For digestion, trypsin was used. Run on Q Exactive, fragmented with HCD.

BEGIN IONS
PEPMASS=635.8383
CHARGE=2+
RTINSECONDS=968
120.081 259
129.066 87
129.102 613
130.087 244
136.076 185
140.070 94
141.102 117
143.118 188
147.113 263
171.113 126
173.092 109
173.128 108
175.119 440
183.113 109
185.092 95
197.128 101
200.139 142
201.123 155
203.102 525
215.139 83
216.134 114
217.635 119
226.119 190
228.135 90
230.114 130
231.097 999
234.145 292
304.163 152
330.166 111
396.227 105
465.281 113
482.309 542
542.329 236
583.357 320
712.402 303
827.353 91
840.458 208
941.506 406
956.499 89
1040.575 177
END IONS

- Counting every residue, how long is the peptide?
  Residues: 11.

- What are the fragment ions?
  {"173.128": "internal VT-CO", "175.119": "y1+", "183.113": "internal VT-H2O", "201.123": "internal VT", "203.102": "a2+", "230.114": "internal TQ", "231.097": "b2+", "330.166": "b3+", "465.281": "y4-NH3+", "482.309": "y4+", "583.357": "y5+", "712.402": "y6+", "840.458": "y7+", "941.506": "y8+", "1040.575": "y9+"}

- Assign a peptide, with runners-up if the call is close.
  * TEVTQETPPLR (prob. 0.99)